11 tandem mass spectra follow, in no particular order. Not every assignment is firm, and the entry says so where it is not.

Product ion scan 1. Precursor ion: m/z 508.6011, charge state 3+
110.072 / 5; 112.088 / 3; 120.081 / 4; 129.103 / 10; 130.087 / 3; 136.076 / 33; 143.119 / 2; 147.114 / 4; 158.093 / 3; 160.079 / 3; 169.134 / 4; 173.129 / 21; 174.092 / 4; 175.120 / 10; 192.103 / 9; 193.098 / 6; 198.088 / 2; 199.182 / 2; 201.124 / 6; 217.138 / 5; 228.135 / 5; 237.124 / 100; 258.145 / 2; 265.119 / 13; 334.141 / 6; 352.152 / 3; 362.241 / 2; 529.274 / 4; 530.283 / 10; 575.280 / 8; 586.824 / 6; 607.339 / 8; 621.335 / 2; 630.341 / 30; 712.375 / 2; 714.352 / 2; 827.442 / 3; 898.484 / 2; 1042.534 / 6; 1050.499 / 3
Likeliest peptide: TYSLGSALRPS[Formyl]TSR
Confidence: unlikely
Lower-ranked matches: TYSLGSALRPSTS[Formyl]R [unlikely]; TYSLGSALRPST[Formyl]SR [unlikely]
The site of the modification is ambiguous.
Peak labels (first sequence): 112.088 (imm. R-NH3), 136.076 (imm. Y), 158.093 (y1-NH3), 173.129 (internal SL-CO), 175.120 (y1), 201.124 (internal SL), 237.124 (a2), 258.145 (internal SLG), 265.119 (b2), 334.141 (b3-H2O), 352.152 (b3), 530.283 (y10(2+)), 575.280 (y5), 586.824 (y11(2+)), 621.335 (y12-H2O(2+)), 630.341 (y12(2+)), 714.352 (y6-NH3), 827.442 (y7-NH3), 898.484 (y8-NH3), 1042.534 (y10-NH3)

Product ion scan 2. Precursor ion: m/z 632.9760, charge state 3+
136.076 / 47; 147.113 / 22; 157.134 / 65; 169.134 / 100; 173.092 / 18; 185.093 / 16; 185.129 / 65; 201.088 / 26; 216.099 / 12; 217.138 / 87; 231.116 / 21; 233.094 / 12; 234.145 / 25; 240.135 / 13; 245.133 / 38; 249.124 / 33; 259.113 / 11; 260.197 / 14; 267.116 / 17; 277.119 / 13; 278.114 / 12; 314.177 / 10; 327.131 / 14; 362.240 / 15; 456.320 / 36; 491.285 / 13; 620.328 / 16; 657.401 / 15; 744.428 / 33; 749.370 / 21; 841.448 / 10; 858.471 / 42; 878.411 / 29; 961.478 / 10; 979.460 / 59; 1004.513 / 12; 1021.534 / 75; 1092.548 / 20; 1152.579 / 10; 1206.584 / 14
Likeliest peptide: IAEFT[Formyl]TNLTEEEEKSK
Confidence: possible
Lower-ranked matches: IAEFTT[Formyl]NLTEEEEKSK [possible]
The site of the modification is ambiguous.
Peak labels (first sequence): 147.113 (y1), 157.134 (a2), 185.129 (b2), 234.145 (y2), 314.177 (b3), 362.240 (y3), 491.285 (y4), 620.328 (y5), 749.370 (y6), 878.411 (y7), 979.460 (y8), 1092.548 (y9), 1206.584 (y10)

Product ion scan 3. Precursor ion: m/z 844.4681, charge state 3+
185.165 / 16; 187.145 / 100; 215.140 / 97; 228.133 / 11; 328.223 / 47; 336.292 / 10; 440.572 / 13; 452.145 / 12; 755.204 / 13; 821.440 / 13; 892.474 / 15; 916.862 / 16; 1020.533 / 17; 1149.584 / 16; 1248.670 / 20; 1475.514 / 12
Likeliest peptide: TIILTIYPHEEIEVEETFIIK selected as M+1
Confidence: possible
Peak labels: 187.145 (y3(2+)), 215.140 (b2), 328.223 (b3)

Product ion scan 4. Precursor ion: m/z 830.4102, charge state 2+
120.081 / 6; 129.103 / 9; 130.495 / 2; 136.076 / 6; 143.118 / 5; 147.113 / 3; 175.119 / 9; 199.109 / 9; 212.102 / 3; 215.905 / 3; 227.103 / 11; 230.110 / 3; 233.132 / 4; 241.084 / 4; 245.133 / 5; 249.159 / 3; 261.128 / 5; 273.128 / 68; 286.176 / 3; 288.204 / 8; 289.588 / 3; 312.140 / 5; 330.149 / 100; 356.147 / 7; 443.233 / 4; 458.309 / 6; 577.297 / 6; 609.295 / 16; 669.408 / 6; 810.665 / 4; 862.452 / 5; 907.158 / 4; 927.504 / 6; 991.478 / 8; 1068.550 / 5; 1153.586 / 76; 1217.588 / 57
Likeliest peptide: [Formyl]-IMGIPEEEQM[Oxidation]GLLR
Confidence: probable
Peak labels: 175.119 (y1), 199.109 (internal PE-CO), 227.103 (internal PE), 245.133 (a2), 273.128 (b2), 288.204 (y2), 312.140 (b3-H2O), 330.149 (b3), 356.147 (internal PEE), 443.233 (b4), 458.309 (y4), 577.297 (y10-CH4SO(2+)), 609.295 (y10(2+)), 669.408 (y6-CH4SO), 862.452 (y7), 1153.586 (y10-CH4SO), 1217.588 (y10)

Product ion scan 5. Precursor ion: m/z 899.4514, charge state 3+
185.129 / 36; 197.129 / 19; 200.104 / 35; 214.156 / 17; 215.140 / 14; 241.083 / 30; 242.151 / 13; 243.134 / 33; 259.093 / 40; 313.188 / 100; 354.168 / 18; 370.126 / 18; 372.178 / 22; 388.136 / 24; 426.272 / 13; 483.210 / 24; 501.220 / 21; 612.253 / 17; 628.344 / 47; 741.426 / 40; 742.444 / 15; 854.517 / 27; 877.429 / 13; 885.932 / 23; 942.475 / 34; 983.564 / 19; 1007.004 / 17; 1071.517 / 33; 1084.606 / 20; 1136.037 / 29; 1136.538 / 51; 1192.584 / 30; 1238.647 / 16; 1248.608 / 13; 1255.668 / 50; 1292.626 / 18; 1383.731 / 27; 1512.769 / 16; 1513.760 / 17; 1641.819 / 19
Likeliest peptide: IAQLEEELEEEQGNTELIN[Ammonia-loss]DRLK
Confidence: likely
Peak labels: 185.129 (b2), 200.104 (internal AQ), 214.156 (internal QL-CO), 215.140 (internal LE-CO), 241.083 (internal EE-H2O), 242.151 (internal QL), 243.134 (internal LE), 259.093 (internal EE), 313.188 (b3), 354.168 (internal LEE-H2O), 370.126 (internal EEE-H2O), 372.178 (internal LEE), 388.136 (internal EEE), 426.272 (b4), 501.220 (internal LEEE), 628.344 (y5), 741.426 (y6), 854.517 (y7), 885.932 (y15(2+)), 942.475 (y16(2+)), 983.564 (y8), 1007.004 (y17(2+)), 1071.517 (y18(2+)), 1084.606 (y9), 1136.037 (y19(2+)), 1136.538 (y19(2+) iso1), 1192.584 (y20(2+)), 1238.647 (y11-NH3), 1255.668 (y11), 1383.731 (y12), 1512.769 (y13), 1513.760 (y13 iso1), 1641.819 (y14)

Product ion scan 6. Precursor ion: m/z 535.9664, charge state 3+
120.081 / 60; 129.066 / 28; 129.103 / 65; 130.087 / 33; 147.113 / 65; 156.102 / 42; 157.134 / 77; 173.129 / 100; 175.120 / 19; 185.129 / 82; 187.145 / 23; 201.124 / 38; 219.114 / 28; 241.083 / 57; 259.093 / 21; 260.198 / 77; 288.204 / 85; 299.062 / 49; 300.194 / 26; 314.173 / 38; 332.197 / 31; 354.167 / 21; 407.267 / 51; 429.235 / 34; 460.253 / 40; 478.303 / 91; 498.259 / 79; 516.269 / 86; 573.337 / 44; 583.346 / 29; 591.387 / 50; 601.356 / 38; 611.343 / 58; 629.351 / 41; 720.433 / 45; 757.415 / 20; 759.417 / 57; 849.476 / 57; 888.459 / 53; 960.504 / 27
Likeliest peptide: K[Lactyl]VESLQEEIAFLK
Confidence: likely
Peak labels: 120.081 (imm. F), 129.103 (y1-H2O), 130.087 (y1-NH3), 147.113 (y1), 157.134 (internal IA-CO), 173.129 (a1), 185.129 (internal IA), 201.124 (internal SL), 219.114 (internal AF), 241.083 (internal EE-H2O), 259.093 (internal EE), 260.198 (y2), 300.194 (b2), 314.173 (internal EIA), 332.197 (internal IAF), 407.267 (y3), 429.235 (b3), 478.303 (y4), 498.259 (b4-H2O), 516.269 (b4), 591.387 (y5), 601.356 (a5), 611.343 (b5-H2O), 629.351 (b5), 720.433 (y6), 757.415 (b6), 849.476 (y7), 960.504 (y8-NH3)

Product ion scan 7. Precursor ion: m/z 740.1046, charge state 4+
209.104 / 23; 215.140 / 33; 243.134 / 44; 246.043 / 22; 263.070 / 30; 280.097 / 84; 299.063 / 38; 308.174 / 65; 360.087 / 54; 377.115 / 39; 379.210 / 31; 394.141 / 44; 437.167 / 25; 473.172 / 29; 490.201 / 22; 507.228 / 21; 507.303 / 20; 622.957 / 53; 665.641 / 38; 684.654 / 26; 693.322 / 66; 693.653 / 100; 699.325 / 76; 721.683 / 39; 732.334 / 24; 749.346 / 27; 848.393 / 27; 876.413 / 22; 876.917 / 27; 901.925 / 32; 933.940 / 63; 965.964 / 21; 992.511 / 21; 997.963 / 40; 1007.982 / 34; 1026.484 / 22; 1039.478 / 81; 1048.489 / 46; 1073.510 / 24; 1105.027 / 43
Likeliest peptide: VAHAKEENLSMHQM[Dioxidation]LDQTLLELNNM[Oxidation]
Confidence: possible
Lower-ranked matches: VAHAKEENLSM[Dioxidation]HQMLDQTLLELNNM[Oxidation] [possible]
The site of the modification is ambiguous.
Peak labels (first sequence): 209.104 (internal AH), 215.140 (internal TL), 243.134 (internal LE), 263.070 (y2-NH3), 280.097 (y2), 308.174 (b3), 377.115 (y3-NH3), 379.210 (b4), 394.141 (y3), 490.201 (y4-NH3), 507.228 (y4), 507.303 (b5), 622.957 (b16(3+)), 665.641 (b17(3+)), 699.325 (b18(3+)), 732.334 (y6-NH3), 749.346 (y6), 876.413 (b15(2+)), 876.917 (b15(2+) iso1), 933.940 (b16(2+)), 992.511 (b9), 997.963 (b17(2+)), 1039.478 (b18-H2O(2+)), 1048.489 (b18(2+)), 1105.027 (b19(2+))

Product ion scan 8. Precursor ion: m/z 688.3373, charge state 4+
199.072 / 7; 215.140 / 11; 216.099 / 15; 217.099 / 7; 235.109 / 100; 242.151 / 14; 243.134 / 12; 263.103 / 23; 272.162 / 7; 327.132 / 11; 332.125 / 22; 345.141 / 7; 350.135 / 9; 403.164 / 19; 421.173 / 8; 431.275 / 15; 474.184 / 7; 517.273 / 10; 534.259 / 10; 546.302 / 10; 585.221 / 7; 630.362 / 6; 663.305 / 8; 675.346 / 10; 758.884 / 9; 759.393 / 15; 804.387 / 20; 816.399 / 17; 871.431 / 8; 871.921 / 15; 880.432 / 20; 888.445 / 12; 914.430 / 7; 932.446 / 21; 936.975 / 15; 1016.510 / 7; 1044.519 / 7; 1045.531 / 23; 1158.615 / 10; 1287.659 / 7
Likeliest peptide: DFSALESQLQDTQELLQEEN[Deamidated]RQK
Confidence: confident
Peak labels: 215.140 (internal LE-CO), 216.099 (internal SQ), 235.109 (a2), 242.151 (internal QL), 243.134 (internal LE), 263.103 (b2), 272.162 (internal SAL), 327.132 (internal ESQ-H2O), 332.125 (b3-H2O), 345.141 (internal ESQ), 350.135 (b3), 403.164 (b4-H2O), 421.173 (b4), 431.275 (y3), 474.184 (internal DTQE), 534.259 (b5), 546.302 (y4), 663.305 (b6), 675.346 (y5), 758.884 (y12(2+)), 804.387 (y6), 816.399 (y13(2+)), 871.431 (y14-H2O(2+)), 871.921 (y14-NH3(2+)), 880.432 (y14(2+)), 914.430 (y7-H2O), 932.446 (y7), 936.975 (y15(2+)), 1044.519 (y17(2+)), 1045.531 (y8), 1158.615 (y9), 1287.659 (y10)

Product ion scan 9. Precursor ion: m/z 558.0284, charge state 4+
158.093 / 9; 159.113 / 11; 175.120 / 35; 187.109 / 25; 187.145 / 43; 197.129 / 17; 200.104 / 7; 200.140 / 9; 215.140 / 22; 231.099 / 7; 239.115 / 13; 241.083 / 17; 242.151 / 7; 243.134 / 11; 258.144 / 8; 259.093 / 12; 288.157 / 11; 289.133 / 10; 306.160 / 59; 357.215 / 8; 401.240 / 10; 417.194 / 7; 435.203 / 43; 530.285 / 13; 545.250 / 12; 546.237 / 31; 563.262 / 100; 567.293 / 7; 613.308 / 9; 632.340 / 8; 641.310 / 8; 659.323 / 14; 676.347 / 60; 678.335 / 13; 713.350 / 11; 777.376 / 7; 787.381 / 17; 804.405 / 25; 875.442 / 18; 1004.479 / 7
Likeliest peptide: K[Carboxymethyl]TLEEEAKTHEAQIQEMR
Confidence: likely
Lower-ranked matches: [Carboxymethyl]-KTLEEEAKTHEAQIQEMR [unlikely]
The site of the modification is ambiguous.
Peak labels (first sequence): 158.093 (y1-NH3), 159.113 (a1), 175.120 (y1), 187.145 (internal TL-CO), 197.129 (internal TL-H2O), 200.104 (internal AQ), 200.140 (internal AK), 215.140 (internal TL), 231.099 (internal EE-CO), 239.115 (internal TH), 241.083 (internal EE-H2O), 242.151 (internal QI), 243.134 (internal LE), 259.093 (internal EE), 288.157 (b2), 289.133 (y2-NH3), 306.160 (y2), 401.240 (b3), 417.194 (y3-H2O), 435.203 (y3), 530.285 (b4), 545.250 (y4-H2O), 546.237 (y4-NH3), 563.262 (y4), 613.308 (b10(2+)), 641.310 (b5-H2O), 659.323 (b5), 676.347 (y5), 713.350 (b12(2+)), 777.376 (b13(2+)), 787.381 (y6-NH3), 804.405 (y6), 875.442 (y7), 1004.479 (y8)

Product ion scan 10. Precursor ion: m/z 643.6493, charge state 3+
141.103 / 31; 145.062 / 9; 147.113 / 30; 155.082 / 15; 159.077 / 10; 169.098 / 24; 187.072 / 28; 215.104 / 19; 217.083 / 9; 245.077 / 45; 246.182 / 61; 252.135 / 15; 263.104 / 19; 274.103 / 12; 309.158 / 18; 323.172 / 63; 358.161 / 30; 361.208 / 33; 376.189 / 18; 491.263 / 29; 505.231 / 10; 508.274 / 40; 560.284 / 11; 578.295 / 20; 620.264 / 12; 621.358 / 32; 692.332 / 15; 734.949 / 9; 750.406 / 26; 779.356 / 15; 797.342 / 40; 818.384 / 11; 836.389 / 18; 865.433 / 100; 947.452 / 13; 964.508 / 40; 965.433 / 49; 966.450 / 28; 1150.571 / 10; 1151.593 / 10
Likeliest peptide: PAPGPASGGSGEVDELFDVK
Confidence: confident
Peak labels: 141.103 (a2), 145.062 (internal SG), 147.113 (y1), 155.082 (internal PG), 159.077 (internal AS), 169.098 (b2), 187.072 (internal GE), 215.104 (internal VD), 217.083 (internal DE-CO), 245.077 (internal DE), 246.182 (y2), 252.135 (internal PGP), 263.104 (internal FD), 274.103 (internal SGE), 323.172 (b4), 358.161 (internal DEL), 361.208 (y3), 376.189 (internal LFD), 491.263 (b6), 505.231 (internal DELF), 508.274 (y4), 560.284 (b7-H2O), 578.295 (b7), 621.358 (y5), 692.332 (b9), 750.406 (y6), 818.384 (b11-H2O), 836.389 (b11), 865.433 (y7), 964.508 (y8), 965.433 (b12), 1150.571 (y10)

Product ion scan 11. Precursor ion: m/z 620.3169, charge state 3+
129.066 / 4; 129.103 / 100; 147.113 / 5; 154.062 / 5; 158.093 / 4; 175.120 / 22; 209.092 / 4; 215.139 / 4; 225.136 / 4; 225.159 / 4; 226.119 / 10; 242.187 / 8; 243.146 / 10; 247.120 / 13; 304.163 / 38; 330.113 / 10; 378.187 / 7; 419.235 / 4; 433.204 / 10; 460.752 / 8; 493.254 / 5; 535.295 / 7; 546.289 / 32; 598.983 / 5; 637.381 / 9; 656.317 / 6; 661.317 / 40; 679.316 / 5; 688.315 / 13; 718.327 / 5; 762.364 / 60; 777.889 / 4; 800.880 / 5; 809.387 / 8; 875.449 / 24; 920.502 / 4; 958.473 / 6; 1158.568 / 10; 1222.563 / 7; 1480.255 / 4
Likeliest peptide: LKNKH[Oxidation]EAM[Oxidation]ITDLEER
Confidence: probable
Peak labels: 158.093 (y1-NH3), 175.120 (y1), 215.139 (internal IT), 225.159 (b2-NH3), 242.187 (b2), 243.146 (internal KN), 304.163 (y2), 419.235 (b7(2+)), 433.204 (y3), 546.289 (y4), 598.983 (prec-CH4SO(3+)), 637.381 (b5), 656.317 (y11-CH4SO(2+)), 661.317 (y5), 688.315 (y11(2+)), 762.364 (y6), 809.387 (y13(2+)), 875.449 (y7), 920.502 (b8-CH4SO), 1158.568 (y10-CH4SO), 1222.563 (y10)

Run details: Source organism: Homo sapiens. Enzyme used for proteolysis: trypsin. Measured on Orbitrap Fusion (HCD).